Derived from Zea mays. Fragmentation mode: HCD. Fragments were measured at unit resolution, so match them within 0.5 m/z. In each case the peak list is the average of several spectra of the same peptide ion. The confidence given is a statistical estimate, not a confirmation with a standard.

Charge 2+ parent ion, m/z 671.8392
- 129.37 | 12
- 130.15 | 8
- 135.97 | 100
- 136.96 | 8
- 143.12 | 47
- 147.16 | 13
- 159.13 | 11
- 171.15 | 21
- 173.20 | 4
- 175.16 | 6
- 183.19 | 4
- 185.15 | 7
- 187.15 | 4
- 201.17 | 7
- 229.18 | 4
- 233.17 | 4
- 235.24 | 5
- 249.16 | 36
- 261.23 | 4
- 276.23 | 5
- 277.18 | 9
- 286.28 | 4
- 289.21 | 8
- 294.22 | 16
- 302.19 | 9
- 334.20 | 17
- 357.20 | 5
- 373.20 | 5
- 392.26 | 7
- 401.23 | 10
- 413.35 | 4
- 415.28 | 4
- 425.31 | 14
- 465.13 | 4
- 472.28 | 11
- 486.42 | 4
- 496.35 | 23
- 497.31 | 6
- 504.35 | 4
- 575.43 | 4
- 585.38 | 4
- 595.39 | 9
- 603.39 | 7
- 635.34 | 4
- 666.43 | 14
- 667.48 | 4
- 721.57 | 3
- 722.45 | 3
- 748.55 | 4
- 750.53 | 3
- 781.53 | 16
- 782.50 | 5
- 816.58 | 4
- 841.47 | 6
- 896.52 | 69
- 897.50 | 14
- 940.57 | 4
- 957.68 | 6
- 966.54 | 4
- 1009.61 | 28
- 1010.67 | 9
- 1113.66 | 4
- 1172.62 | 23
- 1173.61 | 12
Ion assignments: [(147.16, "y1 +K"), (294.22, "y2 +F"), (425.31, "y3 +M"), (496.35, "y4 +A"), (595.39, "y5 +V"), (666.43, "y6 +A"), (781.53, "y7 +D"), (896.52, "y8 +D"), (1009.61, "y9 +I"), (1172.62, "y10 +Y"), (171.15, "b2 +AV"), (334.20, "b3 +Y"), (748.55, "b7"), (276.23, "y2-H2O"), (277.18, "y2-NH3"), (143.12, "a2"), (135.97, "imm(Y)"), (497.31, "y4 13C"), (667.48, "y6 13C"), (782.50, "y7 13C"), (897.50, "y8 13C"), (1010.67, "y9 13C"), (1173.61, "y10 13C")]
Suggested sequence: AVYIDDAVAMFK - almost certain, 99%
Modifications: none; Chemical formula: C62H95N13O18S; Monoisotopic mass: 1341.6639 Da; Share of listed intensity explained: 65%; Order not fixed by the main ion series: A1-V2